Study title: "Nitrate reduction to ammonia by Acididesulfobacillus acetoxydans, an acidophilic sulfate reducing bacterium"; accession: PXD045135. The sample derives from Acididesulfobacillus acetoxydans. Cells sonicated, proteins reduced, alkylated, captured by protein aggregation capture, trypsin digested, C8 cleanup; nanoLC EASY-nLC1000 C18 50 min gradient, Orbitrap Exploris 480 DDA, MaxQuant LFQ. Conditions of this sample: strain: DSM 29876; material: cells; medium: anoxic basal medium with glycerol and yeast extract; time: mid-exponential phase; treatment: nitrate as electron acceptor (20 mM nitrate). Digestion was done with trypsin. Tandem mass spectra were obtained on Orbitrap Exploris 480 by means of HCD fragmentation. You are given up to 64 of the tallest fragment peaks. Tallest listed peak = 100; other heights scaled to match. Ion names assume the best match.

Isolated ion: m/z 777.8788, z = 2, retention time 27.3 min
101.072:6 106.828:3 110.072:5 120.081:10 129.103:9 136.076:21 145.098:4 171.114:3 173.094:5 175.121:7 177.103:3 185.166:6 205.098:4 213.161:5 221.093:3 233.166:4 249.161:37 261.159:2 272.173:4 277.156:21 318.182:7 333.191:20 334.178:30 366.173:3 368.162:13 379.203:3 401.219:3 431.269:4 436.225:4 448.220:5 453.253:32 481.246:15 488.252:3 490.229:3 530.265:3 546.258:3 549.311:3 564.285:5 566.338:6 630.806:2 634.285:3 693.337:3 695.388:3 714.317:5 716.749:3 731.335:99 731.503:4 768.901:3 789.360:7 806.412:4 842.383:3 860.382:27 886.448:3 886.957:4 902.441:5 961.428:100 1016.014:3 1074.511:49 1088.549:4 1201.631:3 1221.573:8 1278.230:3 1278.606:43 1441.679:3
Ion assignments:
- 175.121: y1 +R
- 333.191: y3 +GT
- 448.220: y4 +D
- 634.285: y6 +GE
- 731.335: y7 +P
- 366.173: y7^2
- 860.382: y8 +E
- 961.428: y9 +T
- 1074.511: y10 +I
- 1221.573: y11 +F
- 1278.606: y12 +G
- 1441.679: y13 +Y
- 277.156: b2 +LY
- 334.178: b3 +G
- 481.246: b4 +F
- 695.388: b6 +IT
- 714.317: y7-NH3
- 842.383: y8-H2O
- 630.806: y12-H2O^2
- 806.412: b7-H2O
- 249.161: a2
- 453.253: a4
- 177.103: int(GF-CO)
- 205.098: int(GF)
- 221.093: int(YG)
- 233.166: int(FI-CO)
- 261.159: int(FI)
- 318.182: int(GFI)
- 368.162: int(YGF)
- 120.081: imm. F
- 136.076: imm. Y
Rank 1: LYGFITEPGEDGTR, probability 99%
Theoretical neutral mass: 1553.7362 Da
Share of listed intensity explained: 81%
Backbone bonds with an ion: 11 of 13
Protein match: Uncharacterized protein (DEACI_1022, A0A8S0W776)
Residues: 74-87
Taxon: Acididesulfobacillus acetoxydans
Neutral mass: 1553.743 Da
Order not fixed by the main ion series: G9-E10, G12-T13